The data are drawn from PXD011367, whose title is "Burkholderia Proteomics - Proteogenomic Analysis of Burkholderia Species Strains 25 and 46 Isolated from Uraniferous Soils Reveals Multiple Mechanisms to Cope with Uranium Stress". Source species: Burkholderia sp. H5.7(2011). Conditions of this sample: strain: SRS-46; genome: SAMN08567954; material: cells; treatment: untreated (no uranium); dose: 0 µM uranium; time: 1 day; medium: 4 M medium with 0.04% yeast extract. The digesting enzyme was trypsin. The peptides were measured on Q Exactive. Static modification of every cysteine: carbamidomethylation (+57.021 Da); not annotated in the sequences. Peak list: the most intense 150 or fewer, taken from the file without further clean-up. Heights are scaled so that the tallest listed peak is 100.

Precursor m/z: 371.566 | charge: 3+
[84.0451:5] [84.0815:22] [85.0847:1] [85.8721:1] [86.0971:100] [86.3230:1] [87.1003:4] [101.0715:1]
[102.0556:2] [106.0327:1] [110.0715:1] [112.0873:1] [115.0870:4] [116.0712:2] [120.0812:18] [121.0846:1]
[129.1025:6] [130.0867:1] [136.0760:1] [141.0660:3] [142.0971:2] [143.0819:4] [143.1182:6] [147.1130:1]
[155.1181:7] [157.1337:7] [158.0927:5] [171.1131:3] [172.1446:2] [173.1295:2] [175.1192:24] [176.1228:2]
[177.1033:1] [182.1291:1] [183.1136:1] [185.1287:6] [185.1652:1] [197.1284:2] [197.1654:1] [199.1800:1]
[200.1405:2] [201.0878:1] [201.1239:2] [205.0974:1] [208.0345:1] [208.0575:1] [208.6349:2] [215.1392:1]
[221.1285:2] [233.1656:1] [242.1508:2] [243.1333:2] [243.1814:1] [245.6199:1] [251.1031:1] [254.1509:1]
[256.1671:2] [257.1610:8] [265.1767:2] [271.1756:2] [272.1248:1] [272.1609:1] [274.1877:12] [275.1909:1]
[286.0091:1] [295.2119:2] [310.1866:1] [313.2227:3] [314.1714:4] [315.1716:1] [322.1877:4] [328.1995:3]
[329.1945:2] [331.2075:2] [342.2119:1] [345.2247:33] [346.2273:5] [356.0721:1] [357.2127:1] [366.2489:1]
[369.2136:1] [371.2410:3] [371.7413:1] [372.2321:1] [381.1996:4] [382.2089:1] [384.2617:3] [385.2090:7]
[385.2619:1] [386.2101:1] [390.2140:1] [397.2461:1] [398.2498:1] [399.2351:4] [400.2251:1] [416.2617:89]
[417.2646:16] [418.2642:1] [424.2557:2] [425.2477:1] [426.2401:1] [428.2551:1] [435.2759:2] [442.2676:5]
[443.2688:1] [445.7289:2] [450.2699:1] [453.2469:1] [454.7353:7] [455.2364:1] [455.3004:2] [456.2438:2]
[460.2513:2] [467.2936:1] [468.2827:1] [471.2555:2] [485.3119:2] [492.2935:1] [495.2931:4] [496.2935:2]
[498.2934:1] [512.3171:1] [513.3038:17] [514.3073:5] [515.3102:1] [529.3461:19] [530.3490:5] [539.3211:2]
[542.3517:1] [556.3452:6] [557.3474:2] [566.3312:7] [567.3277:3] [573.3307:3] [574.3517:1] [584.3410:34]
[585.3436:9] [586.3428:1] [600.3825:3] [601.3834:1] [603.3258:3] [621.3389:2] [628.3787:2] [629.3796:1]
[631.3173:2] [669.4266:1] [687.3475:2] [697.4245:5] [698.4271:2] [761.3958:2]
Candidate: KALEAAIAAVR
Est. probability: 0.99
Modifications: none
Monoisotopic mass: 1111.6713 Da
Neutral mass: 1111.676 Da
Ion assignments: 84.0451 -> imm E-H2O | 84.0815 -> imm K-NH3 | 85.0847 -> imm K-NH3 isotope | 86.0971 -> imm L/I | 87.1003 -> imm L/I isotope | 102.0556 -> imm E | 112.0873 -> imm R-NH3 | 115.0870 -> internal AA-CO | 143.0819 -> internal AA | 143.1182 -> internal AV-CO | 157.1337 -> internal AL-CO | 158.0927 -> y1-NH3 | 171.1131 -> internal AV | 172.1446 -> a2 | 175.1192 -> y1 | 176.1228 -> y1 isotope | 182.1291 -> b2-H2O | 183.1136 -> b2-NH3 | 185.1287 -> internal AL | 200.1405 -> b2 | 201.0878 -> internal EA | 208.6349 -> y4++ | 215.1392 -> internal LE-CO | 242.1508 -> internal AAV | 243.1333 -> internal LE | 256.1671 -> internal AAI | 257.1610 -> y2-NH3 | 265.1767 -> y5++ | 272.1248 -> internal EAA | 274.1877 -> y2 | 275.1909 -> y2 isotope | 295.2119 -> b3-H2O | 313.2227 -> b3 | 314.1714 -> internal ALE | 315.1716 -> internal ALE isotope | 328.1995 -> y3-NH3 | 345.2247 -> y3 | 346.2273 -> y3 isotope | 385.2090 -> internal ALEA | 386.2101 -> internal ALEA isotope | 398.2498 -> y4-H2O | 399.2351 -> y4-NH3 | 416.2617 -> y4 | 417.2646 -> y4 isotope | 418.2642 -> y4 2nd isotope | 424.2557 -> b4-H2O | 442.2676 -> b4 | 443.2688 -> b4 isotope | 485.3119 -> a5 | 495.2931 -> b5-H2O | 496.2935 -> b5-H2O isotope | 512.3171 -> y5-NH3 | 513.3038 -> b5 | 514.3073 -> b5 isotope | 515.3102 -> b5 2nd isotope | 529.3461 -> y5 | 530.3490 -> y5 isotope | 556.3452 -> a6 | 557.3474 -> a6 isotope | 566.3312 -> b6-H2O | 584.3410 -> b6 | 585.3436 -> b6 isotope | 586.3428 -> b6 2nd isotope | 600.3825 -> y6 | 601.3834 -> y6 isotope | 669.4266 -> a7 | 697.4245 -> b7 | 698.4271 -> b7 isotope